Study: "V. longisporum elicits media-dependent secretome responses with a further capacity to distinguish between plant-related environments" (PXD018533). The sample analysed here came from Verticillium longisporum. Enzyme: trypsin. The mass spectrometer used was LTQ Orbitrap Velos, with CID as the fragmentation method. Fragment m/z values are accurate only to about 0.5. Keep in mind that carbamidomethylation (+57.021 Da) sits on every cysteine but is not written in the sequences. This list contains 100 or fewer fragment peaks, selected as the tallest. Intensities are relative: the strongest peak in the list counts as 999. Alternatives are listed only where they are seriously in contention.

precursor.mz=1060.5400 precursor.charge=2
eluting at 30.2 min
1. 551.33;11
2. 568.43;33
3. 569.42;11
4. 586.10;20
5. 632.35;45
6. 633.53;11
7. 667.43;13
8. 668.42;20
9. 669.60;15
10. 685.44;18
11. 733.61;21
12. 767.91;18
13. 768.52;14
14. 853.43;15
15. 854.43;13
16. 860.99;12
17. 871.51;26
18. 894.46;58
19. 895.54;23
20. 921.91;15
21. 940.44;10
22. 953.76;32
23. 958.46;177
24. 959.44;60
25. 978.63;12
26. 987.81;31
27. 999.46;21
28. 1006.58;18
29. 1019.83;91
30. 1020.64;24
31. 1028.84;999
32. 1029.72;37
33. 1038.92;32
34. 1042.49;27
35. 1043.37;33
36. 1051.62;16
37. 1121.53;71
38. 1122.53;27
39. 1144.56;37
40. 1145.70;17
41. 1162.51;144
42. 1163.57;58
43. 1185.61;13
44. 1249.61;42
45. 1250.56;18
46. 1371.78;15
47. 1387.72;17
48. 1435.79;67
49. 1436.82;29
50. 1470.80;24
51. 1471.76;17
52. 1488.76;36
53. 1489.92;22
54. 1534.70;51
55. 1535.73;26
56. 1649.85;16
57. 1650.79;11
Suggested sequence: TLNAADVGEKYPQTPM[Oxidation]QIK (confidence 99%)
Modifications: oxidation on M16; Calculated mass: 2119.0620 Da; Bonds covered: 6 of 18; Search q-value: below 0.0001; Neutral mass: 2119.065 Da; Residues whose order the peaks leave open: T1-D6, G8-E9, P12-T14, P15-K19
Peak annotations:
y5	632.35
y5 13C	633.53
b9	871.51
y8	958.46
y8 13C	959.44
b10	999.46
y9	1121.53
y9 13C	1122.53
b11-H2O	1144.56
b11-H2O 13C	1145.70
b11	1162.51
b11 13C	1163.57
y10	1249.61
y10 13C	1250.56
y12	1435.79
y12 13C	1436.82
b14-H2O	1470.80
b14	1488.76
b14 13C	1489.92
y13	1534.70
y13 13C	1535.73